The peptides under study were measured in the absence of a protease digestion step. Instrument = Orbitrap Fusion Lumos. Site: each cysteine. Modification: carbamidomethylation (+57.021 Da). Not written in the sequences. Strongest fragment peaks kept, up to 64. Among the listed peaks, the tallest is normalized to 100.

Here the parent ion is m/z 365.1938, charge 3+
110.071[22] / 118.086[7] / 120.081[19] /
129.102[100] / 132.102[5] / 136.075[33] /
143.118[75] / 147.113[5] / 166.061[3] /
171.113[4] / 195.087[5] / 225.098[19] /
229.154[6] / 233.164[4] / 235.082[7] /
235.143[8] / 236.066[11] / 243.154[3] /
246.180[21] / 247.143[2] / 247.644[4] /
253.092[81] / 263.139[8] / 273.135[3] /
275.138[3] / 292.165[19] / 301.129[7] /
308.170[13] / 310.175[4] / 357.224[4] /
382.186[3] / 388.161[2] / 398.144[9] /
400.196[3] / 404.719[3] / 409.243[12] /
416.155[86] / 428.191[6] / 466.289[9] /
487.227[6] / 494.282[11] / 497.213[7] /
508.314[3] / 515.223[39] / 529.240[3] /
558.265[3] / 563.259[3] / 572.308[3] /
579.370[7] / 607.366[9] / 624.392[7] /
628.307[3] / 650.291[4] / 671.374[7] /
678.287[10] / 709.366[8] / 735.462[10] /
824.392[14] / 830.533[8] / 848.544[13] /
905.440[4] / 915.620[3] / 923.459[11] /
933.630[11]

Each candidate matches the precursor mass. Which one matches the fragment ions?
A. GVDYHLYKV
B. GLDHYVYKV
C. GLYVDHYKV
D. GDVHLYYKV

Best fit: B
b and y ion matches: 3 for A, 8 for B, 5 for C and 4 for D.

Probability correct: 0.99
Labelled peaks: 416.155 (DHY internal), 143.118 (a2), 515.223 (DHYV internal), 136.075 (imm. Y), 110.071 (imm. H), 246.180 (y2), 409.243 (y3), 923.459 (y7), 118.086 (y1), 671.374 (y5), 229.154 (y2-NH3), 171.113 (b2), 905.440 (y7-H2O), 400.196 (HYV internal), 529.240 (LDHY internal), 508.314 (y4), 404.719 (y6^2), 563.259 (HYVY internal)